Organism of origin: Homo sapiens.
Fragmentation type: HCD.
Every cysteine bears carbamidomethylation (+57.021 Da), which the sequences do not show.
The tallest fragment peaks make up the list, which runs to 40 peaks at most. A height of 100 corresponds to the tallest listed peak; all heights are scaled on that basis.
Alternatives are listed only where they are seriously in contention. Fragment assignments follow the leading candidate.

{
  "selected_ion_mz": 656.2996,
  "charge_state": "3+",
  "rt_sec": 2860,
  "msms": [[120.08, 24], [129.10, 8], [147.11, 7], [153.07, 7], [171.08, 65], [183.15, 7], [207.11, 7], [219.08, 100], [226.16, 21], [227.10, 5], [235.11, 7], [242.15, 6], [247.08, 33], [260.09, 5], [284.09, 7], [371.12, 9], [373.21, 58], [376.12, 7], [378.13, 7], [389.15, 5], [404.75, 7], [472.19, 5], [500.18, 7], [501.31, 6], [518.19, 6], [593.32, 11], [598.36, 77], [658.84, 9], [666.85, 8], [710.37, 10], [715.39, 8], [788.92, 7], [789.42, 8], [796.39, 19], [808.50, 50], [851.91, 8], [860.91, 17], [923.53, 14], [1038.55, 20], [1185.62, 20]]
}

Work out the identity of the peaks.
147.11 y1, 373.21 y3, 501.31 y4, 598.36 y5, 808.50 y7, 404.75 y7^2, 923.53 y8, 1038.55 y9, 1185.62 y10, 593.32 y10^2, 666.85 y11^2, 710.37 y12^2, 796.39 y14^2, 860.91 y15^2, 247.08 b2, 376.12 b3, 129.10 y1-18, 242.15 y4-18^2, 851.91 y15-18^2, 219.08 a2, 207.11 internal-SF-28, 226.16 internal-PK, 227.10 internal-PE, 235.11 internal-SF, 260.09 internal-GDS, 378.13 internal-FDD, 120.08 F immonium

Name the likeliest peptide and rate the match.
* DMEGDSFFDDPIPKPEK [0.99]

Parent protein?
Centrosomal protein 43 (CEP43, O95684), residues 249 to 265.

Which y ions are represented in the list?
y1, y3, y4, y5, y7, y8, y9, y10, y11, y12, y14 and y15.

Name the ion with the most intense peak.
For m/z 219.08, the assignment is a2: the first 2 residues (DM), charge 1+, minus CO.

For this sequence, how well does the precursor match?
The calculated value is m/z 656.2961, and the resulting error is +5.3 ppm.